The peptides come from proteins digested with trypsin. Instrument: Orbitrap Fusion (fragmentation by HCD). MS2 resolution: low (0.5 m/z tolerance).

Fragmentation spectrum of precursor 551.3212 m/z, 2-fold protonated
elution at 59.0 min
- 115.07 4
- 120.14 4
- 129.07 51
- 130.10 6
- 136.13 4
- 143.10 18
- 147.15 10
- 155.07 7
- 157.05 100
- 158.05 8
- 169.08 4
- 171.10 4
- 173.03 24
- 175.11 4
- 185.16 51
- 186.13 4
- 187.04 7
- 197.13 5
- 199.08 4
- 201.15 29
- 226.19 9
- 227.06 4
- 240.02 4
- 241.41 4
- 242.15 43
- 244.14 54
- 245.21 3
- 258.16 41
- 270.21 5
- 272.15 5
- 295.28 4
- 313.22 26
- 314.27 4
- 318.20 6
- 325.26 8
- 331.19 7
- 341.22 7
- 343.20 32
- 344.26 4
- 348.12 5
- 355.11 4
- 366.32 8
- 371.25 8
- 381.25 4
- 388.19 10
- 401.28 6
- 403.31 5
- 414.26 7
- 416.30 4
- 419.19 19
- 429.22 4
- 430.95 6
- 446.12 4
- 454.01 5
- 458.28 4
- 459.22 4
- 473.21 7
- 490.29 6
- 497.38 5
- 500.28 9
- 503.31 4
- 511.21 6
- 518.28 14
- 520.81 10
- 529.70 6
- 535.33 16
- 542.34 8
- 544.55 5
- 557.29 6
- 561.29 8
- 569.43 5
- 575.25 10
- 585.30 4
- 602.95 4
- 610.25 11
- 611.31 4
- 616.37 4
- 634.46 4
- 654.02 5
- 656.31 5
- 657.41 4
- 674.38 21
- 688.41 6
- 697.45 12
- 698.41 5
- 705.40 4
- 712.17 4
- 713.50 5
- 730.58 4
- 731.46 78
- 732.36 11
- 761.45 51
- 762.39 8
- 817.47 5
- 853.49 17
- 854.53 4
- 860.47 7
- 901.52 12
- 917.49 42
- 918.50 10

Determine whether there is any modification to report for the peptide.
Yes. What should be reported: oxidation on M7.

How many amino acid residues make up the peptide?
11 residues long.

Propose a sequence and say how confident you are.
ALGVSLM(ox)AVPK
Confidence: 99%
Other contenders: nothing close

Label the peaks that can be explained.
y1-H2O 129.07, y1 147.15, a2 157.05, b2 185.16, y2-H2O 226.19, b3 242.15, y2 244.14, a4 313.22, y3-H2O 325.26, b4 341.22, y3 343.20, y4 414.26, y5 561.29, y6 674.38, b7 688.41, y7 761.45, y7 isotope 762.39, y8 860.47, y9 917.49, y9 isotope 918.50

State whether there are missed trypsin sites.
None were missed.

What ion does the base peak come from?
Ion: a2. m/z: 157.05. Corresponds to the first 2 residues (AL), charge 1+, minus CO.